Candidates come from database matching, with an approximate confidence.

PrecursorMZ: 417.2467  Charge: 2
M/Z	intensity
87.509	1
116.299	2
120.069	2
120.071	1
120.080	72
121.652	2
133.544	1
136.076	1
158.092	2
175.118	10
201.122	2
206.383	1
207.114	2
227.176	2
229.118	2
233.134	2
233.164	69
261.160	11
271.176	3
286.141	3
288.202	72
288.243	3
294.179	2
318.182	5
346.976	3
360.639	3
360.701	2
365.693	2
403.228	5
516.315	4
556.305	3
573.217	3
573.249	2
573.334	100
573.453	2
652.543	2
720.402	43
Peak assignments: 120.080 Imm-F | 158.092 y1-NH3 | 175.118 y1 | 201.122 internal LD-CO | 229.118 internal LD | 233.164 a2 | 261.160 b2 | 271.176 y2-NH3 | 286.141 internal GLD | 288.202 y2 | 318.182 b3 | 360.701 y6^2 | 403.228 y3 | 516.315 y4 | 556.305 y5-NH3 | 573.334 y5 | 720.402 y6
Candidate: LFGLDIR, secure
PTMs: none; Chemical formula: C39H64N10O10; Calculated monoisotopic mass: 832.4807 Da; Precursor error: -2.2 ppm; Backbone bonds with an ion: 6 of 6; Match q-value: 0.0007; Residues the ladder does not order: none

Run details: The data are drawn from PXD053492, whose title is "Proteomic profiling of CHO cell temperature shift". Material from Cricetulus griseus was analysed. The sample: strain: CHO-K1 (monoclonal antibody producing); material: cells; medium: SFM-II; treatment: 37 °C (no shift). Digestion protease: trypsin. Fragment spectra were generated by HCD and measured on Orbitrap Eclipse.